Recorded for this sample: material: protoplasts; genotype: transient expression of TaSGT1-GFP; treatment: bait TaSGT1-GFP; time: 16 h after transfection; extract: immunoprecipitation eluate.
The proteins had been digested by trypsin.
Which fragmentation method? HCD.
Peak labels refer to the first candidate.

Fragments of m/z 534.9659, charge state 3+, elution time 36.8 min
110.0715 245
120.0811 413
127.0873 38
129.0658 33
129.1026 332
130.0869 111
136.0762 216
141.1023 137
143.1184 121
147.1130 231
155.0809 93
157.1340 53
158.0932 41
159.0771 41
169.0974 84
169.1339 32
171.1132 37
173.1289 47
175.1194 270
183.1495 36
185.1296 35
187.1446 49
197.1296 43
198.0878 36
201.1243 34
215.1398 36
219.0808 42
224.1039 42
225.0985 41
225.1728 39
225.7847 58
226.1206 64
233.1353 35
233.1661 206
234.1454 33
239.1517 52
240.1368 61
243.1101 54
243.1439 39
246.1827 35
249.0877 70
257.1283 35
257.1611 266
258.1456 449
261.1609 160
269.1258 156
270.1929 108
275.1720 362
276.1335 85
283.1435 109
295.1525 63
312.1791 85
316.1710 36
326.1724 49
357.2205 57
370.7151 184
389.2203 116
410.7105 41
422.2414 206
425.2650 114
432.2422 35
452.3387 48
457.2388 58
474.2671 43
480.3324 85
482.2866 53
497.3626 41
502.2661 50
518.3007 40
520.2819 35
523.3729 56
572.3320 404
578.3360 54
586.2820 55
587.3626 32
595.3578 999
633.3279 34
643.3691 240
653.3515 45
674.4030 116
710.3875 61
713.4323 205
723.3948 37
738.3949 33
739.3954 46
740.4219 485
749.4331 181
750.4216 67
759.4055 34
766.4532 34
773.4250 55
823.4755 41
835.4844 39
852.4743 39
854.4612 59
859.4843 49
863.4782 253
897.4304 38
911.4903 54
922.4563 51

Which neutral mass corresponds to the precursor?
By the relation M = (m/z − 1.00728) × 3, M is 1601.876 Da.

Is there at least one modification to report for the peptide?
No modification to report.

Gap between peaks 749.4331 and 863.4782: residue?
Spacing 114.0451 -> asparagine (N), residue mass 114.0429.

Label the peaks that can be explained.
110.0715	imm. H
120.0811	imm. F
127.0873	b2-17^2
141.1023	internal PA-28
155.0809	internal PG
158.0932	y1-17
169.0974	internal PA
175.1194	y1
233.1661	internal FL-28
261.1609	internal FL
269.1258	internal PGN
270.1929	b2
283.1435	internal NPA
295.1525	y2-17
312.1791	y2
326.1724	internal PLD
370.7151	y6^2
425.2650	y3
432.2422	b8^2
452.3387	a4
480.3324	b4
572.3320	y4
578.3360	b5-17
595.3578	b5
643.3691	y5
674.4030	b6-18
723.3948	y6-17
740.4219	y6
749.4331	b7
835.4844	a8
854.4612	y7
863.4782	b8
911.4903	y8

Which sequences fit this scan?
1. RLPLDPGNPAFLHR, 0.99

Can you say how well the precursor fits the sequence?
Using the theoretical m/z of 534.9670, one obtains an error of -2.0 ppm.

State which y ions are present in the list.
y1, y2, y3, y4, y5, y6, y7 and y8.